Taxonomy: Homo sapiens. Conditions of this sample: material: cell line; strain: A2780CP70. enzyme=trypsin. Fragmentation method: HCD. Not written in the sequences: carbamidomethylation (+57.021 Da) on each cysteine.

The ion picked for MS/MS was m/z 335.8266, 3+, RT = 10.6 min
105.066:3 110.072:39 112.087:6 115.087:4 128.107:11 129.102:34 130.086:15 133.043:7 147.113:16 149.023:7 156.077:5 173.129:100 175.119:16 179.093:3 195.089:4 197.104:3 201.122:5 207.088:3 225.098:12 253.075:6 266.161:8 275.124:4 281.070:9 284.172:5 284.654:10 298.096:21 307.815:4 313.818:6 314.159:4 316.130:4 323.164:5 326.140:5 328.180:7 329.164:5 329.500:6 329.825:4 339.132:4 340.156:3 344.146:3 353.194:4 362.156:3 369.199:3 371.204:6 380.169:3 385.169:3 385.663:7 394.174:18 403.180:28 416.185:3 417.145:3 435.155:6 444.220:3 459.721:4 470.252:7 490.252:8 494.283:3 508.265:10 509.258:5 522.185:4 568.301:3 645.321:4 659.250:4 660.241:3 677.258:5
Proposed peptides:
1. SICHHSHK [99%]
Modifications: only the fixed ones; Chemical formula: C41H64N16O12S; Precursor mass error: -3.0 ppm; Protein match: Rho GTPase-activating protein 17 (ARHGAP17, Q68EM7); Location: 41-48; Order not fixed by the main ion series: none
Peak assignments:
105.066 3 ?
110.072 39 imm(H)
112.087 6 ?
115.087 4 ?
128.107 11 ?
129.102 34 y1-H2O
130.086 15 y1-NH3
133.043 7 imm(C(cam))
147.113 16 y1
149.023 7 ?
156.077 5 ?
173.129 100 a2
175.119 16 ?
179.093 3 ?
195.089 4 ?
197.104 3 int(HS-CO)
201.122 5 b2
207.088 3 int(HS-H2O)
225.098 12 int(HS)
253.075 6 ?
266.161 8 y2-H2O
275.124 4 int(HH)
281.070 9 ?
284.172 5 y2
284.654 10 ?
298.096 21 int(CH)
307.815 4 ?
313.818 6 ?
314.159 4 y5-H2O 2+
316.130 4 ?
323.164 5 y5 2+
326.140 5 ?
328.180 7 ?
329.164 5 ?
329.500 6 ?
329.825 4 parent-H2O 3+
339.132 4 ?
340.156 3 ?
344.146 3 int(HHS-H2O)
353.194 4 y3-H2O
362.156 3 int(HHS)
369.199 3 ?
371.204 6 y3
380.169 3 ?
385.169 3 ?
385.663 7 ?
394.174 18 y6-H2O 2+
403.180 28 y6 2+
416.185 3 ?
417.145 3 ?
435.155 6 int(CHH)
444.220 3 ?
459.721 4 y7 2+
470.252 7 ?
490.252 8 y4-H2O
494.283 3 ?
508.265 10 y4
509.258 5 ?
522.185 4 int(CHHS)
568.301 3 ?
645.321 4 y5
659.250 4 ?
660.241 3 ?
677.258 5 ?